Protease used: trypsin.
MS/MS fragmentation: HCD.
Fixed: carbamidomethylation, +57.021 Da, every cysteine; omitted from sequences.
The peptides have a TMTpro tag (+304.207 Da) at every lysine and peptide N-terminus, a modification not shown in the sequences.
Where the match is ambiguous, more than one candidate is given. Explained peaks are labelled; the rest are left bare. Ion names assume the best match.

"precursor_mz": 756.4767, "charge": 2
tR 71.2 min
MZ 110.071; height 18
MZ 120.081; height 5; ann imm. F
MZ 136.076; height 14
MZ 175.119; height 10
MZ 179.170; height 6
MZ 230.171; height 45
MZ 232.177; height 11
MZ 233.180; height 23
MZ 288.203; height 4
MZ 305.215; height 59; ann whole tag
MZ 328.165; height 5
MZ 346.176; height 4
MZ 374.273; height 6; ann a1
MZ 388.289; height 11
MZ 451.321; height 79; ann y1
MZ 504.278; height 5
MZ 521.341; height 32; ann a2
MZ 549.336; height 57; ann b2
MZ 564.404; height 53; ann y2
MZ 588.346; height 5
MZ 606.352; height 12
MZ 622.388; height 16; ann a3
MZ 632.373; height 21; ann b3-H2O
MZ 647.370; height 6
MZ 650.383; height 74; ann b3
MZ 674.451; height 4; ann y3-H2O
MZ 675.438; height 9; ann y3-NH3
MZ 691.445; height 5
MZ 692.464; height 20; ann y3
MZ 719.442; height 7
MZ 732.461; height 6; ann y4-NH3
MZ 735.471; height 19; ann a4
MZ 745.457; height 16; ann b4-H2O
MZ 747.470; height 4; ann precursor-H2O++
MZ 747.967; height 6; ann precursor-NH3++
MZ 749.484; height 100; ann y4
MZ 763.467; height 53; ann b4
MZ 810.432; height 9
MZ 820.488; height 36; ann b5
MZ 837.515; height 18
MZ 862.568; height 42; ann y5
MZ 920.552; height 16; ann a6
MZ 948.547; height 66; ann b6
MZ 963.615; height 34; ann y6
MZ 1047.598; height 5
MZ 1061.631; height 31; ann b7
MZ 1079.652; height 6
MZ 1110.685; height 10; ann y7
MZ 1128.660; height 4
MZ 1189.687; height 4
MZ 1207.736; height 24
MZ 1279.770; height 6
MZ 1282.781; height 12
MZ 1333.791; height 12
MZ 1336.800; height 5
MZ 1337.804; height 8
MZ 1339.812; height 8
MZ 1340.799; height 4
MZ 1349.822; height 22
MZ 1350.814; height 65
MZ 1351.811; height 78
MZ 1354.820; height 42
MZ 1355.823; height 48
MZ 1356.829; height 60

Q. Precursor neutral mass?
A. Neutral mass = 2 × (m/z − 1.00728) = 1510.939 Da.

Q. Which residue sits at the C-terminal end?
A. Lysine, i.e. K.

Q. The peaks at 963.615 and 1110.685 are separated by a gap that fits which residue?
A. Difference 147.070, in line with phenylalanine (F) (residue mass 147.068).

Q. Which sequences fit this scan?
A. {"PFTLGQLK": "99%"}

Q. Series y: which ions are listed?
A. y1, y2, y3, y4, y5, y6 and y7.

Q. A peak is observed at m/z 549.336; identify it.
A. m/z 549.336 is labelled b2, which refers to the first 2 residues (PF), charge 1+.

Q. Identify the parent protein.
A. Apoptotic chromatin condensation inducer in the nucleus (ACIN1, Q9UKV3), residues 1022 to 1029.